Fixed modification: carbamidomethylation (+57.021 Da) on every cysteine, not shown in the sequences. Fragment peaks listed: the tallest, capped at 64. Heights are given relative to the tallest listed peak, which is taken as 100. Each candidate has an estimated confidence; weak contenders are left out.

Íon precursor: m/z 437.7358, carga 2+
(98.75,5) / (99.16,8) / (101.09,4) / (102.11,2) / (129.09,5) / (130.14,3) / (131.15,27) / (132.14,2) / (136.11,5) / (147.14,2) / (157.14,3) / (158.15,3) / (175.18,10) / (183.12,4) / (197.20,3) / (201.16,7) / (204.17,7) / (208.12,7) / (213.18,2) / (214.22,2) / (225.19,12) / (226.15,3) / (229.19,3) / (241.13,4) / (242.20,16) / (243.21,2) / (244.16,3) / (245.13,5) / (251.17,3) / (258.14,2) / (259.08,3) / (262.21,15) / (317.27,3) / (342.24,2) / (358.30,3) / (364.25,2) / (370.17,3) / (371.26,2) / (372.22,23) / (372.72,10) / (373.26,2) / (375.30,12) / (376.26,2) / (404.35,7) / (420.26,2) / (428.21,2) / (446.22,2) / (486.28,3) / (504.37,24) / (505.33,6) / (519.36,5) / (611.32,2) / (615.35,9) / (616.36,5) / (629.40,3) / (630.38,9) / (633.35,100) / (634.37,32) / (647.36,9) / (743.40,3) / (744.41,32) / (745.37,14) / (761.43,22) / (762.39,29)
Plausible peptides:
1. LQEEISR: confident
Molecular formula: C36H63N11O14; Theoretical neutral mass: 873.4556 Da; Matched intensity: 62%; Bonds covered: 6 of 6; Observed mass: 873.457 Da; Order taken from the database: none
Assignments:
| m/z | ion |
|---|---|
| 157.14 | y1-H2O |
| 158.15 | y1-NH3 |
| 175.18 | y1 |
| 225.19 | b2-NH3 |
| 242.20 | b2 |
| 245.13 | y2-NH3 |
| 262.21 | y2 |
| 358.30 | y3-NH3 |
| 371.26 | b3 |
| 372.22 | y6-H2O 2+ |
| 375.30 | y3 |
| 376.26 | y3 isotope |
| 486.28 | y4-H2O |
| 504.37 | y4 |
| 505.33 | y4 isotope |
| 615.35 | y5-H2O |
| 633.35 | y5 |
| 634.37 | y5 isotope |
| 743.40 | y6-H2O |
| 744.41 | y6-NH3 |
| 745.37 | y6-NH3 isotope |
| 761.43 | y6 |

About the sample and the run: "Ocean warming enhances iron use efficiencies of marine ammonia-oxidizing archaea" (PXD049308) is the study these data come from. The specimen is from Nitrosopumilus maritimus SCM1. Recorded for this sample: strain: SCM1; material: whole cells; medium: trace metal clean medium with 1 mM ammonia. Digest: trypsin. Analysis was carried out on Orbitrap Fusion. The fragment scans are low resolution (about ±0.5 m/z).